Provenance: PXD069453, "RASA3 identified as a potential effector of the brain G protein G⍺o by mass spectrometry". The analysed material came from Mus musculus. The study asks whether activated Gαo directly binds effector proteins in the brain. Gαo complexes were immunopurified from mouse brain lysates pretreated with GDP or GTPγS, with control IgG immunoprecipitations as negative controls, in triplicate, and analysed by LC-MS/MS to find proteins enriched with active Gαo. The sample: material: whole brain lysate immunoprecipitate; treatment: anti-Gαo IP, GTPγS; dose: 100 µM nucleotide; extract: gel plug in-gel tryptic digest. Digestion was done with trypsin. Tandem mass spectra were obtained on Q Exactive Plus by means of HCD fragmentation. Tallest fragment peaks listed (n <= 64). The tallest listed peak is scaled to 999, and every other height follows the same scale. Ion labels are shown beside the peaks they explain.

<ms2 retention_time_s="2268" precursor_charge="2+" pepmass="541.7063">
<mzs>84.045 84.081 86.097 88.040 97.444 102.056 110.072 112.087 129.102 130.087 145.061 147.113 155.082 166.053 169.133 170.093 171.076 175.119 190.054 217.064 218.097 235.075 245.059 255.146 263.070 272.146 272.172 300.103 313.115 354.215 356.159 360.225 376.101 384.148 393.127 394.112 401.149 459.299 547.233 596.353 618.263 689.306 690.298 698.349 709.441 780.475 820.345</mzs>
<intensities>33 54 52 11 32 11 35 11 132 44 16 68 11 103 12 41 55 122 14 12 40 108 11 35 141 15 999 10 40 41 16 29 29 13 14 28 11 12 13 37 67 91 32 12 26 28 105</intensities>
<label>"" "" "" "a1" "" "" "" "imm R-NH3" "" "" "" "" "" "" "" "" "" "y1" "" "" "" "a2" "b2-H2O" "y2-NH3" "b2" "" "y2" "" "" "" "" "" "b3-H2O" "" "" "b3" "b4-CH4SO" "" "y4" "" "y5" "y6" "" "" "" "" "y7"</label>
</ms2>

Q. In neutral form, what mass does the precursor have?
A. Mass (neutral) 1081.398 Da, computed as (m/z − 1.00728) × 2.

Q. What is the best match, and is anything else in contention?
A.
  N[+0.9840]M[+15.9949]MAAC[+57.0215]DPR (prob. 99%)